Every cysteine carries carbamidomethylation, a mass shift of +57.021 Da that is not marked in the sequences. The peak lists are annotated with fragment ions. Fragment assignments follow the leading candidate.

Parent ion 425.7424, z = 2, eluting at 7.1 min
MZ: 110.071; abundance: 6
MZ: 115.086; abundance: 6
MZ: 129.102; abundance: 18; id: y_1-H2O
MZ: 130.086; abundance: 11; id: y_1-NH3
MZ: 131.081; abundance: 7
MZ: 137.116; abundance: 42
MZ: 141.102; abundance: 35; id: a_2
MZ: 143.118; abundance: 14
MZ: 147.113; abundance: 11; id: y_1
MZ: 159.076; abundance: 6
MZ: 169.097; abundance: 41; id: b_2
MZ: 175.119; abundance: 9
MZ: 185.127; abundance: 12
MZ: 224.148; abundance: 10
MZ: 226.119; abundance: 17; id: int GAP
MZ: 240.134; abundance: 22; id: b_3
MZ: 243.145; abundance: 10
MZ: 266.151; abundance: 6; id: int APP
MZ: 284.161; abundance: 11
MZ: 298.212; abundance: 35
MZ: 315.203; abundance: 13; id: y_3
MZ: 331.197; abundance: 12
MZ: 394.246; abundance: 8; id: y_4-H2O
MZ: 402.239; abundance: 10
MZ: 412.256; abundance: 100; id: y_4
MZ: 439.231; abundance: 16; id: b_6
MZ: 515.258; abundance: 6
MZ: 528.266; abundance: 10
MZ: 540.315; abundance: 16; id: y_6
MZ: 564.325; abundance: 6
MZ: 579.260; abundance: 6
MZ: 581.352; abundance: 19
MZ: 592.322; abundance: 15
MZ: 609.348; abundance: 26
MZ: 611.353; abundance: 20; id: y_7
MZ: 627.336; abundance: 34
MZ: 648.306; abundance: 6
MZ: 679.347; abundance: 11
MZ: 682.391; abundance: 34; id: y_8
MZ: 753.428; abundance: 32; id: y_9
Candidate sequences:
- PAAAGAPPAK: secure, 99%
Mods: none | Formula: C38H63N11O11 | Calculated monoisotopic mass: 849.4709 Da | Precursor mass error: -0.7 ppm | Backbone bonds with an ion: 7 of 9 | Precursor neutral mass: 849.470 Da | Order not fixed by the main ion series: G5-A6, P8-A9

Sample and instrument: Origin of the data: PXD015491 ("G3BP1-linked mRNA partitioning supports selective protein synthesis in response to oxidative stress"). Sampled organism(s): Homo sapiens. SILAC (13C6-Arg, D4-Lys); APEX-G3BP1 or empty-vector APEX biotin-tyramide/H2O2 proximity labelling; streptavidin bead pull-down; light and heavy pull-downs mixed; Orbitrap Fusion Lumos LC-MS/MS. The sample: strain: PC-3; material: cells; extract: streptavidin pull-down of APEX-biotinylated proteins; silac mix: light empty-vector APEX control and heavy APEX-G3BP1. The protease here was trypsin. Spectra from Orbitrap Fusion Lumos, fragmentation method HCD.